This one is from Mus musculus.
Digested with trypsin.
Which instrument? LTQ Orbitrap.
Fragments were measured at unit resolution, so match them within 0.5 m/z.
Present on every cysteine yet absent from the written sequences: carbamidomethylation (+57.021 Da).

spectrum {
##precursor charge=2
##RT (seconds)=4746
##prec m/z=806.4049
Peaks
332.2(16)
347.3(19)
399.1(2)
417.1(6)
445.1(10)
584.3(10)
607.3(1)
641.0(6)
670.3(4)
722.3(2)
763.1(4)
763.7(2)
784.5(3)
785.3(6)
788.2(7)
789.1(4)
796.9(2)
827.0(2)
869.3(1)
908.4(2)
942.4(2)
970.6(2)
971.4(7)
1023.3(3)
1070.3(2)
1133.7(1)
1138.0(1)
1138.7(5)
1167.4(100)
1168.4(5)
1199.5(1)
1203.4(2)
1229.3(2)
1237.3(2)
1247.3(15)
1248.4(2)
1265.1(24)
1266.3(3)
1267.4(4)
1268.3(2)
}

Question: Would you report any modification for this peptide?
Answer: Yes, it carries a heavy SILAC label on K13.

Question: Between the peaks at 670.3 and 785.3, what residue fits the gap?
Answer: A gap of 115.0 fits aspartate (D), residue mass 115.0.

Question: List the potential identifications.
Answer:
1) TDDIPVWDQEFLK(+6) (high)

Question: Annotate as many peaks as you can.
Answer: 332.2 is b_3; 417.1 is a_4; 445.1 is b_4; 584.3 is y_9 2+; 670.3 is y_5; 785.3 is y_6; 942.4 is b_8; 971.4 is y_7; 1167.4 is y_9; 1168.4 is y_9 iso1; 1199.5 is b_10

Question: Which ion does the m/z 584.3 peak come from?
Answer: The ion y_9 2+ accounts for m/z 584.3: the last 9 residues (PVWDQEFLK), charge 2+.

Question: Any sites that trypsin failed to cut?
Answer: The peptide contains none.